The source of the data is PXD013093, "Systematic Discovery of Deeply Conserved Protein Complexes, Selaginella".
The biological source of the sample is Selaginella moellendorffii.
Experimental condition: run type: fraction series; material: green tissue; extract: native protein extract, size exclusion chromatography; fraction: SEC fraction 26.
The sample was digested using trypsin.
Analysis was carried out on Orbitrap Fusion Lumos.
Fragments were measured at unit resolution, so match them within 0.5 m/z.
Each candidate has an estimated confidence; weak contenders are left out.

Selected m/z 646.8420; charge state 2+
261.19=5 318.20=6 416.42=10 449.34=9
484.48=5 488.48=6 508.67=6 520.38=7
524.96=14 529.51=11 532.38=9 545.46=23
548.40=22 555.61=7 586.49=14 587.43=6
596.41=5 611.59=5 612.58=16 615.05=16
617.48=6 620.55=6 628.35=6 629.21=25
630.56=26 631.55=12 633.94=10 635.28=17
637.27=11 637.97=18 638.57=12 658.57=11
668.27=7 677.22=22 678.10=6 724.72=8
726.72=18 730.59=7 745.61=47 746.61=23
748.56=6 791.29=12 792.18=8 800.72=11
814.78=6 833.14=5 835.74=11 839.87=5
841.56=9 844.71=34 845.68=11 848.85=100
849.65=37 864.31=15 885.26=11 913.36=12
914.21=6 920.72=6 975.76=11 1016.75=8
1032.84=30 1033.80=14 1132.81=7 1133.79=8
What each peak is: 488.48 (y4), 545.46 (y5), 658.57 (y6), 745.61 (y7), 844.71 (y8), 975.76 (y9), 1032.84 (y10), 261.19 (b2), 318.20 (b3), 449.34 (b4), 548.40 (b5), 635.28 (b6), 748.56 (b7), 920.72 (b9), 617.48 (b6-H2O), 730.59 (b7-H2O), 520.38 (a5), 637.97 (precursor-H2O^2), 746.61 (y7 iso1), 845.68 (y8 iso1), 1033.80 (y10 iso1)
Potential peptides:
- M[Oxidation]LGMVSIGDVVR - fairly confident
Mods: oxidation on M1
Calculated monoisotopic mass: 1291.6628 Da
Cleavages seen: 8 of 11
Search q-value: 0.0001
Observed mass: 1291.669 Da